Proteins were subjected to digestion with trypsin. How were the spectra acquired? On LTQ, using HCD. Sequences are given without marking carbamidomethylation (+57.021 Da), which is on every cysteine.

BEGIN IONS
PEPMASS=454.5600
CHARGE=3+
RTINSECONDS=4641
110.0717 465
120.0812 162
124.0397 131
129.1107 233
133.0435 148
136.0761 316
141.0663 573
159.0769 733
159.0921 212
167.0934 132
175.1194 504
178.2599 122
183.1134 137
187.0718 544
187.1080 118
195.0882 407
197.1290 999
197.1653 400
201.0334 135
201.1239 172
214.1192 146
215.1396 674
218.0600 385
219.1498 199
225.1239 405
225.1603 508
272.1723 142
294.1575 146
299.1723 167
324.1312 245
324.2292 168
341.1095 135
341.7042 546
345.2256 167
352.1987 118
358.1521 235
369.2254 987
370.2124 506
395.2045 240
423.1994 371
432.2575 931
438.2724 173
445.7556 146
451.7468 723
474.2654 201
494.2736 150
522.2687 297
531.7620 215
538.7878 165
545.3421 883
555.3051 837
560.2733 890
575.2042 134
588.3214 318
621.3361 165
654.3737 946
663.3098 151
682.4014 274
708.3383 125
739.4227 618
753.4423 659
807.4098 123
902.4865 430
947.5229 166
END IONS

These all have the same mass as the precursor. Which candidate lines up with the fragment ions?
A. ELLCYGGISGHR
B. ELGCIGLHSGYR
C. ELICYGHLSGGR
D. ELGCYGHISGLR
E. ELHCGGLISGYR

Answer: D
Matches among the b and y ions: 2 for A, 6 for B, 2 for C, 12 for D and 3 for E.

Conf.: 0.99
Peak identities: 175.1194 (y1) | 345.2256 (y3) | 432.2575 (y4) | 545.3421 (y5) | 682.4014 (y6) | 341.7042 (y6^2+) | 739.4227 (y7) | 370.2124 (y7^2+) | 902.4865 (y8) | 451.7468 (y8^2+) | 531.7620 (y9^2+) | 560.2733 (y10^2+) | 225.1239 (b2-18) | 215.1396 (a2) | 358.1521 (internal YGH) | 395.2045 (internal GHIS) | 110.0717 (imm H) | 133.0435 (imm C(cam)) | 136.0761 (imm Y)
Probable second peptide in the scan: GEVEGHVVWPPR/3 at m/z 454.57, with 187.0718 (b2) | 272.1723 (y2) | 369.2254 (y3) | 555.3051 (y4) | 654.3737 (y5) | 753.4423 (y6) | 947.5229 (y8)